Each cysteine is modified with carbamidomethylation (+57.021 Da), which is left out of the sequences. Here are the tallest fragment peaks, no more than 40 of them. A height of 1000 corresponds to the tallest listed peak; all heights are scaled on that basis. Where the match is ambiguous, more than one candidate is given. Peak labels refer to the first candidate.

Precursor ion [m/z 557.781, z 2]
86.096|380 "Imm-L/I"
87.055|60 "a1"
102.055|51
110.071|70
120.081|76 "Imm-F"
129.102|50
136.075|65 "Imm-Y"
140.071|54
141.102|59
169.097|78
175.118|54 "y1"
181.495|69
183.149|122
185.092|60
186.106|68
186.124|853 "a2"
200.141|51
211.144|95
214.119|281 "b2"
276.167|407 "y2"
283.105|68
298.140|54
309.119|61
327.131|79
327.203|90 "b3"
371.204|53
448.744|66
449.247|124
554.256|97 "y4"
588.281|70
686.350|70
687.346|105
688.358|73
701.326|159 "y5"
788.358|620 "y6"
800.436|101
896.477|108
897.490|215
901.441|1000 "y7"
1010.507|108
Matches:
1. NVLSFYDTR | almost certain, 99%
Modifications: none | Theoretical neutral mass: 1113.5455 Da | Bonds covered: 6 of 8 | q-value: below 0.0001 | Protein match: Uncharacterized protein (TGME49_252630, A0A125YXK6) | Protein's organism: Toxoplasma gondii | Neutral mass: 1113.547 Da

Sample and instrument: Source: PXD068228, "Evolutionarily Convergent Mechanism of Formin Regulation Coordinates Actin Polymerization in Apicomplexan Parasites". The sample was obtained from Toxoplasma gondii ME49. Recorded for this sample: strain: ME49; extract: in-gel tryptic digest. Digestion was done with trypsin. Data were collected on Orbitrap Eclipse.